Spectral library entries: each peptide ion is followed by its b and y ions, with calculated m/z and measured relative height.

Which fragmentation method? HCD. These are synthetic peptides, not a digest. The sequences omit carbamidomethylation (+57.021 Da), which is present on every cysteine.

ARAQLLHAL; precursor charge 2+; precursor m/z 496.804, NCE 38
132.102 5.0 "y1"
203.139 4.0 "y2"
214.124 1.0 "b4²⁺"
228.146 2.0 "b2"
270.666 2.0 "b5²⁺"
299.183 2.0 "b3"
340.198 9.0 "y3"
395.738 17.0 "b7²⁺"
427.241 15.0 "b4"
431.256 3.0 "b8²⁺"
540.325 43.0 "b5"
653.409 100.0 "b6"
790.468 4.0 "b7"

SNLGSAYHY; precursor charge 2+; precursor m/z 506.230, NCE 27
182.081 32.0 "y1"
202.082 100.0 "b2"
315.166 9.0 "b3"
319.140 28.0 "y2"
405.693 3.0 "y7²⁺"
482.203 9.0 "y3"
553.241 11.0 "y4"
640.273 26.0 "y5"
697.294 81.0 "y6"
810.378 38.0 "y7"

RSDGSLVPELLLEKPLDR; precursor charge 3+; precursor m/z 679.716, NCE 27
175.119 27.3 "y1"
314.692 18.2 "y5²⁺"
359.167 9.1 "b3"
435.756 18.2 "y7²⁺"
492.298 18.2 "y8²⁺"
500.283 63.6 "y4"
527.780 36.4 "b10²⁺"
548.840 18.2 "y9²⁺"
584.322 27.3 "b11²⁺"
616.305 27.3 "b6"
628.378 36.4 "y5"
661.888 72.7 "y11²⁺"
715.373 100.0 "b7"
757.420 54.5 "y6"
870.504 36.4 "y7"
932.015 18.2 "b17²⁺"
941.469 27.3 "b9"
983.588 18.2 "y8"
1054.553 27.3 "b10"
1167.637 18.2 "b11"
1322.768 9.1 "y11"

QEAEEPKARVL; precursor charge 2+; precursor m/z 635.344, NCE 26
258.108 26.0 "b2"
329.146 13.0 "b3"
342.232 15.0 "y6²⁺"
387.271 6.0 "y3"
458.188 11.0 "b4"
458.309 11.0 "y4"
506.793 39.0 "y9²⁺"
520.262 7.0 "b9²⁺"
569.796 15.0 "b10²⁺"
571.314 15.0 "y10²⁺"
587.231 10.0 "b5"
683.456 100.0 "y6"
812.499 31.0 "y7"
941.541 25.0 "y8"
1012.579 48.0 "y9"

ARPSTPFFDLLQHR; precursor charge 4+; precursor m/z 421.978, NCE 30
175.119 42.0 "y1"
228.146 34.0 "b2"
257.143 5.0 "b5²⁺"
277.164 8.0 "y4²⁺"
305.669 6.0 "b6²⁺"
312.178 43.0 "y2"
325.198 12.0 "b3"
333.706 20.0 "y5²⁺"
391.219 17.0 "y6²⁺"
391.545 20.0 "y9³⁺"
412.230 38.0 "b4"
440.236 100.0 "y3"
464.754 53.0 "y7²⁺"
513.278 95.0 "b5"
538.288 34.0 "y8²⁺"
553.320 69.0 "y4"
586.814 24.0 "y9²⁺"
666.405 50.0 "y5"
757.399 5.0 "b7"
781.432 77.0 "y6"
928.500 52.0 "y7"
1075.568 23.0 "y8"

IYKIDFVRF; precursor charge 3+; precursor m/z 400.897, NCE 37
166.086 17.0 "y1"
322.187 8.0 "y2"
405.250 9.0 "b3"
421.256 29.0 "y3"
462.769 6.0 "y7²⁺"
568.324 68.0 "y4"
683.351 66.0 "y5"
796.435 100.0 "y6"
924.530 8.0 "y7"

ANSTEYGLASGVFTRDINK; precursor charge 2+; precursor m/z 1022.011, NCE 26
1049.574 50.0 "y9"
1136.606 50.0 "y10"
1207.643 100.0 "y11"
1377.749 50.0 "y13"

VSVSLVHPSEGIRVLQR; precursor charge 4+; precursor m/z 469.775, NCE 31
175.119 5.0 "y1"
187.108 20.0 "b2"
385.560 2.0 "y10³⁺"
421.272 7.0 "y7²⁺"
431.246 19.0 "y11³⁺"
464.269 5.0 "y12³⁺"
486.292 2.0 "b5"
501.963 5.0 "y13³⁺"
525.307 2.0 "b15³⁺"
529.309 5.0 "y9²⁺"
530.974 32.0 "y14³⁺"
563.997 11.0 "y15³⁺"
577.836 100.0 "y10²⁺"
593.008 16.0 "y16³⁺"
646.365 71.0 "y11²⁺"
695.899 30.0 "y12²⁺"
752.441 10.0 "y13²⁺"
787.457 3.0 "b15²⁺"
795.957 32.0 "y14²⁺"

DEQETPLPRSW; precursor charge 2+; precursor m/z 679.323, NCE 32
205.097 2.0 "y1"
245.077 21.0 "b2"
292.129 2.0 "y2"
373.135 18.0 "b3"
378.214 3.0 "y6²⁺"
428.737 1.0 "y7²⁺"
448.230 4.0 "y3"
502.178 11.0 "b4"
545.283 50.0 "y4"
603.226 5.0 "b5"
658.367 5.0 "y5"
755.420 100.0 "y6"
856.468 27.0 "y7"
985.510 16.0 "y8"
1113.569 3.0 "y9"

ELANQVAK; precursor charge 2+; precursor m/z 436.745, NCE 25
147.113 27.0 "y1"
218.150 35.0 "y2"
243.134 8.0 "b2"
280.164 3.0 "y5²⁺"
315.682 21.0 "y6²⁺"
317.218 17.0 "y3"
372.224 5.0 "y7²⁺"
445.277 20.0 "y4"
559.320 47.0 "y5"
630.357 100.0 "y6"
743.441 3.0 "y7"

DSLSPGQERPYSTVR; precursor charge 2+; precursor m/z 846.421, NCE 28
175.119 12.0 "y1"
203.066 2.0 "b2"
274.187 1.0 "y2"
316.150 4.0 "b3"
403.182 4.0 "b4"
439.746 6.0 "y7²⁺"
462.267 1.0 "y4"
645.333 8.0 "y11²⁺"
688.849 3.0 "y12²⁺"
722.383 9.0 "y6"
745.392 2.0 "y13²⁺"
788.908 100.0 "y14²⁺"
814.358 1.0 "b8"
878.484 2.0 "y7"
970.459 3.0 "b9"
1517.723 4.0 "b14"

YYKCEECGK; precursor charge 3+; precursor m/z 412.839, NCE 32
147.113 14.0 "y1"
204.134 24.0 "y2"
364.165 40.0 "y3"
455.229 2.0 "b3"
455.691 48.0 "y7²⁺"
493.208 21.0 "y4"
537.223 23.0 "y8²⁺"
615.260 2.0 "b4"
622.250 22.0 "y5"
782.281 100.0 "y6"
910.376 8.0 "y7"

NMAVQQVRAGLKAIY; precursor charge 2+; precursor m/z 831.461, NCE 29
182.081 4.3 "y1"
246.091 55.1 "b2"
295.165 5.8 "y2"
317.128 68.1 "b3"
416.196 18.8 "b4"
494.297 7.2 "y4"
528.274 4.3 "b10²⁺"
544.255 2.9 "b5"
584.816 2.9 "b11²⁺"
623.867 2.9 "y11²⁺"
648.864 8.7 "b12²⁺"
664.403 1.4 "y6"
672.313 4.3 "b6"
673.401 4.3 "y12²⁺"
684.382 100.0 "b13²⁺"
708.920 10.1 "y13²⁺"
735.440 2.9 "y7"
740.924 40.6 "b14²⁺"
771.382 2.9 "b7"
774.440 2.9 "y14²⁺"
891.541 11.6 "y8"
927.483 5.8 "b8"
990.609 8.7 "y9"
998.520 4.3 "b9"
1055.542 4.3 "b10"
1118.668 13.0 "y10"
1168.625 20.3 "b11"
1246.727 27.5 "y11"
1296.720 7.2 "b12"
1345.795 14.5 "y12"
1367.758 2.9 "b13"
1416.832 13.0 "y13"